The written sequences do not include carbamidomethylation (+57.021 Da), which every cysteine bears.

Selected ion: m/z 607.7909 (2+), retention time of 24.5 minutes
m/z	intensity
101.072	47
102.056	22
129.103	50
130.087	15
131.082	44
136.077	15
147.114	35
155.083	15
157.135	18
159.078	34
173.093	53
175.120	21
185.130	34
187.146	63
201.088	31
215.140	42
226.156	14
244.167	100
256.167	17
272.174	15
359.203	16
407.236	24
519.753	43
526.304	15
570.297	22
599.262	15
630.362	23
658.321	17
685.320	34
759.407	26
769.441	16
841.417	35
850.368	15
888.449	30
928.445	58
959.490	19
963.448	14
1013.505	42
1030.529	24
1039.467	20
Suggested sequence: SAQSGVDYYPK
Reliability: 0.99
Runners-up: none
Modified residues: none
Theoretical neutral mass: 1213.5615 Da
Specificity: one end was not made by the enzyme
Stretches of unproven order: S1-A2, G5-V6
Interpreted peaks: 101.072 Imm-Q, 129.103 y1-H2O, 130.087 y1-NH3, 131.082 a2, 136.077 Imm-Y, 147.114 y1, 159.078 b2, 226.156 y2-H2O, 244.167 y2, 407.236 y3, 519.753 y9-H2O^2, 570.297 y4, 685.320 y5, 841.417 y7, 928.445 y8, 1039.467 y9-NH3

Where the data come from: Sample conditions: run type: standard; material: synthetic tryptic peptide pool. Fragmentation by HCD; spectra measured on Orbitrap Fusion ETD. Source: synthetic peptides.